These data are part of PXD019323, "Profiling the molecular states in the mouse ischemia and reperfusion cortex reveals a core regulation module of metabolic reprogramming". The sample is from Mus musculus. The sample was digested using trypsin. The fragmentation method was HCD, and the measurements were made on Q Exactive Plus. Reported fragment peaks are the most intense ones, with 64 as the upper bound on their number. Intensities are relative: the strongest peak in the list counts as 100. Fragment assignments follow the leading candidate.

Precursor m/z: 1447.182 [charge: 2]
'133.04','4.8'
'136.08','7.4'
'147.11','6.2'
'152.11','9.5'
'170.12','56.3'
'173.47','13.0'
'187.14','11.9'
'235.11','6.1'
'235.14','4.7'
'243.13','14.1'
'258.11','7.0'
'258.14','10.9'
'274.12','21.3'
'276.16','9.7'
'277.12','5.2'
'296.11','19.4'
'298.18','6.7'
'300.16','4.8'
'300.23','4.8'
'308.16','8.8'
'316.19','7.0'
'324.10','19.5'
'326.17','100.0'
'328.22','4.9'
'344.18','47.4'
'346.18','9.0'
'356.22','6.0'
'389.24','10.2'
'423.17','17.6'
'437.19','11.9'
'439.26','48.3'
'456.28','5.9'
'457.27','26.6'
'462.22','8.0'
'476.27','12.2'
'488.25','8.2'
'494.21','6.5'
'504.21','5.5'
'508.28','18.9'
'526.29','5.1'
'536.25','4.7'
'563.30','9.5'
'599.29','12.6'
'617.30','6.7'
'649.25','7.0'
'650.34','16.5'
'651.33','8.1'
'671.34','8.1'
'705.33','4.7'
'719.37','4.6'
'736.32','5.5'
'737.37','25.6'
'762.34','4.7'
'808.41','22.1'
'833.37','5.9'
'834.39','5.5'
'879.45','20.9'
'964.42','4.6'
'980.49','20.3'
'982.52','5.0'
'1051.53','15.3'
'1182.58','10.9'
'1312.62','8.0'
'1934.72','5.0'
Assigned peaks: 147.11 y1+ +K | 276.16 y2+ +E | 389.24 y3+ +L | 476.27 y4+ +S | 563.30 y5+ +S | 650.34 y6+ +S | 737.37 y7+ +S | 808.41 y8+ +A | 980.49 y10+ +TA | 1051.53 y11+ +A | 1182.58 y12+ +M | 344.18 b2+ +EK[hydroxyisobutyryl] | 457.27 b3+ +L | 617.30 b4+ +C[Carbamidomethyl] | 879.45 b6+ +YV | 258.14 y2-H2O+ | 719.37 y7-H2O+ | 326.17 b2-H2O+ | 439.26 b3-H2O+ | 599.29 b4-H2O+ | 762.34 b5-H2O+ | 316.19 a2+ | 243.13 internal LE | 258.11 internal EQ | 274.12 internal LC[Carbamidomethyl] | 277.12 internal FE | 296.11 internal C[Carbamidomethyl]Y-CO | 300.16 internal ALD | 300.23 internal K[hydroxyisobutyryl]L-CO | 324.10 internal C[Carbamidomethyl]Y | 328.22 internal K[hydroxyisobutyryl]L | 423.17 internal C[Carbamidomethyl]YV | 437.19 internal LC[Carbamidomethyl]Y | 488.25 internal K[hydroxyisobutyryl]LC[Carbamidomethyl] | 494.21 internal C[Carbamidomethyl]YVA | 536.25 internal LC[Carbamidomethyl]YV | 133.04 immonium C(cam) | 136.08 immonium Y
Interpretation: EK[hydroxyisobutyryl]LC[Carbamidomethyl]YVALDFEQEMATAASSSSLEK, 90%
Modifications: hydroxyisobutyrylation on K2 and carbamidomethylation on C4
Molecular formula: C124H197N29O46S2
Calculated mass: 2892.3409 Da
Share of listed intensity explained: 72%
Backbone bonds with an ion: 15 of 24
Stretches of unproven order: E1-K2, Y5-V6, A7-E13, T16-A17